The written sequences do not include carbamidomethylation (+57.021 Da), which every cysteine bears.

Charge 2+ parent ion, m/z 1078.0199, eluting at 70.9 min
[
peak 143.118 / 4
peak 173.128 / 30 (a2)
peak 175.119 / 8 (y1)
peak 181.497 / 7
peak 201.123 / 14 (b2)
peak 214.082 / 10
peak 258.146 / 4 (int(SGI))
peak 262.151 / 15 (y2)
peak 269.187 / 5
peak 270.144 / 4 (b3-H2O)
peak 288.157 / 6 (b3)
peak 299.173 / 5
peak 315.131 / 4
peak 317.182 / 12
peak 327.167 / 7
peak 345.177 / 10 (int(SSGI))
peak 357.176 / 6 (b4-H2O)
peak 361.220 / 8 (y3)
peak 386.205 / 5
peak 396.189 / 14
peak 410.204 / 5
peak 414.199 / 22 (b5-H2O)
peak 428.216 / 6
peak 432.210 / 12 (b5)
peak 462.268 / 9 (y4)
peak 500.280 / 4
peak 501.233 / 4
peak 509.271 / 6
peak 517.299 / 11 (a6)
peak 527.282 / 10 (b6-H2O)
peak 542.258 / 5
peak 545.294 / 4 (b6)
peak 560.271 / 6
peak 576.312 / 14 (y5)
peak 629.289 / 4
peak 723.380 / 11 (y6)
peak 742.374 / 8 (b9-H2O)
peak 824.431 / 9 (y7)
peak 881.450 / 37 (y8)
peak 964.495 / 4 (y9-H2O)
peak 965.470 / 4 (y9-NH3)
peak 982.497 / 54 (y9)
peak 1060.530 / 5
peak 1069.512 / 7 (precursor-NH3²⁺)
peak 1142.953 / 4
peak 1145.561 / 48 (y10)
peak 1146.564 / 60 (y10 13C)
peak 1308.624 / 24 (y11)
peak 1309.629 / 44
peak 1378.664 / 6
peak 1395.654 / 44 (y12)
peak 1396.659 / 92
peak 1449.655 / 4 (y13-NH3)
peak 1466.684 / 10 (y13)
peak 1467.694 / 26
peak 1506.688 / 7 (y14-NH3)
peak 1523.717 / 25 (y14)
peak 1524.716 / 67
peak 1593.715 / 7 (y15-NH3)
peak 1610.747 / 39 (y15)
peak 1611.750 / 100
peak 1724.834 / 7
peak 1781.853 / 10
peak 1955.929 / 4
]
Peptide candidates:
#1 TVSSGISGASYYTGTFNTVSR (very high, 99%)
Modifications: none
Molecular formula: C93H143N25O34
Precursor mass error: +1.1 ppm
Protein match: Photosynthesis system II assembly factor Ycf48/Hcf136-like domain-containing protein (KIW84_074030, A0A9D4ZY36)
Position in protein: 225-245
Measured neutral mass: 2154.025 Da

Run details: Derived from Lathyrus oleraceus. Cleavage enzyme: trypsin. Note that the instrument was Orbitrap Eclipse.